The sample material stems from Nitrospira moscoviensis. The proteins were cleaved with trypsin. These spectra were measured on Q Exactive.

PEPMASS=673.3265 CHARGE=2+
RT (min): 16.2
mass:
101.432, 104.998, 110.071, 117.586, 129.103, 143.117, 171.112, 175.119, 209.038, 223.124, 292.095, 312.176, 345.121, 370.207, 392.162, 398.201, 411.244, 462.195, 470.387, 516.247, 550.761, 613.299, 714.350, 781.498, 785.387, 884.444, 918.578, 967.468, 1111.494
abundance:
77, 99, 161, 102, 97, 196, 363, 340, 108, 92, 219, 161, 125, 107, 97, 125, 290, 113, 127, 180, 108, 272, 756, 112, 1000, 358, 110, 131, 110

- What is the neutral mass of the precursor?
  Neutral mass = 2 × (m/z − 1.00728) = 1344.638 Da.

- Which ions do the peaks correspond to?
  175.12 = y1 | 312.18 = y2 | 411.24 = y3 | 613.30 = y5 | 714.35 = y6 | 785.39 = y7 | 884.44 = y8 | 516.25 = y9²⁺ | 171.11 = b2 | 462.20 = b5 | 550.76 = y10-H2O²⁺ | 398.20 = b5-CH4SO | 143.12 = a2 | 292.10 = internal GSM[Oxidation] | 110.07 = H immonium

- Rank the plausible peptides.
  VAGSM[Oxidation]VATSDVHR (0.99)

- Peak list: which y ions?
  y1, y2, y3, y5, y6, y7, y8 and y9.

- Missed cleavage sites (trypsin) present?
  None present.